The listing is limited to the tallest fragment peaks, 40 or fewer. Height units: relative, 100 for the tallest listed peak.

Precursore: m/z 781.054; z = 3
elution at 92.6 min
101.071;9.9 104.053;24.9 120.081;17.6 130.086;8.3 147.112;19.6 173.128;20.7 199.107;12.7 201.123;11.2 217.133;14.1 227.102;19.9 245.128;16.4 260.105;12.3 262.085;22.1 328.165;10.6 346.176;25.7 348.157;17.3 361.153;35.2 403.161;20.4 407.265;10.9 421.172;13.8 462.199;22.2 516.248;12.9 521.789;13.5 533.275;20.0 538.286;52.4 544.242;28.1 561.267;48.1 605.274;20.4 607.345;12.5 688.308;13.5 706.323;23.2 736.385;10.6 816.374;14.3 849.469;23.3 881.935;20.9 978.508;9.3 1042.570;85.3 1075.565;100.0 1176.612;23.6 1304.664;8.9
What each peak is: {"101.071": "imm. Q", "104.053": "imm. M", "120.081": "imm. F", "130.086": "y1-NH3", "147.112": "y1", "173.128": "a2", "199.107": "internal TP", "201.123": "b2", "217.133": "internal PF-CO", "227.102": "internal PE", "245.128": "internal PF", "260.105": "internal MQ", "262.085": "internal M[Oxidation]N", "328.165": "internal PFT-H2O", "346.176": "internal PFT", "348.157": "b3", "361.153": "internal M[Oxidation]NV", "407.265": "y3", "462.199": "b4", "533.275": "a5", "538.286": "y9(2+)", "544.242": "b5-NH3", "561.267": "b5", "605.274": "internal PFTMQ", "607.345": "y5", "706.323": "internal PFTMQT", "736.385": "y6", "849.469": "y7", "881.935": "y15-H2O(2+)", "978.508": "y8", "1075.565": "y9", "1176.612": "y10", "1304.664": "y11"}
Match: SLM[Oxidation]NVPFTMQTPELEAEFIK (confidence 99%)
Modified residues: oxidation on M3; Chemical formula: C105H165N23O33S2; Monoisotopic mass: 2340.1382 Da; Backbone bonds with an ion: 13 of 19; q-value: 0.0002; Precursor neutral mass: 2340.140 Da; Residues whose order the peaks leave open: S1-L2, P6-M9, A16-E17, F18-I19

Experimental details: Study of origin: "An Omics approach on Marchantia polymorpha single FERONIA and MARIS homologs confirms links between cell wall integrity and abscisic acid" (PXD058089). Sample origin: Marchantia polymorpha. Recorded for this sample: run type: fraction series; material: thallus with rhizoids; pooled conditions: Tak-1, Tak-2, Mpfer-1, Mpmri-1; extract: strong cation exchange fractionation; fraction: SCX fraction 6. The peptides come from proteins digested with trypsin. Precursors were fragmented using HCD; instrument: Q Exactive Plus.